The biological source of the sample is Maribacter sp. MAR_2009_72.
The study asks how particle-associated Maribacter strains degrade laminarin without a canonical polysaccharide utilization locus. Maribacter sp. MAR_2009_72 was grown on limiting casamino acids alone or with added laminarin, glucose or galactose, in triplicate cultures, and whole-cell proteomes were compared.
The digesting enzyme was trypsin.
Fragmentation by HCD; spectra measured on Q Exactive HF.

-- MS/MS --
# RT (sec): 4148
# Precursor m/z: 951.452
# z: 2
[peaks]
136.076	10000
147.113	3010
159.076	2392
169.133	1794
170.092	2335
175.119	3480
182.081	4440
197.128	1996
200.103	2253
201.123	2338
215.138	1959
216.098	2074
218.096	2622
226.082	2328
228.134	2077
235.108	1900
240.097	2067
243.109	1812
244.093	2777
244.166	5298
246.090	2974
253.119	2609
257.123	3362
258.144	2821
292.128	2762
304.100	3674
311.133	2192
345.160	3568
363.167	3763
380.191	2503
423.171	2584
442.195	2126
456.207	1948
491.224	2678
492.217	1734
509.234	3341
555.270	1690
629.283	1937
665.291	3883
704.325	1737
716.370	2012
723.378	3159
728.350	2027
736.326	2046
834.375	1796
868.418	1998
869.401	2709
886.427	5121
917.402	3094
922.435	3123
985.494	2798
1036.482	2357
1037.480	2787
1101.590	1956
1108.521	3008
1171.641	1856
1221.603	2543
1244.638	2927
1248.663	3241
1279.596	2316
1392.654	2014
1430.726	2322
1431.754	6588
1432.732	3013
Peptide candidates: {"SAVSDLQNAVTGSYQQAY": "90%"}
Theoretical neutral mass: 1900.8803 Da; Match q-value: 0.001; Observed mass: 1900.889 Da; Cleavage: one end was not made by the enzyme
Peak annotations:
* 136.08 = Y immonium
* 886.43 = b9
* 182.08 = y1
* 363.17 = y3-H2O
* 509.23 = y4
* 917.40 = y8
* 258.14 = b3
* 985.49 = b10
* 869.40 = b9-NH3
* 491.22 = y4-H2O
* 253.12 = y2
* 159.08 = b2
* 442.20 = b5-H2O
* 868.42 = b9-H2O
* 235.11 = y2-H2O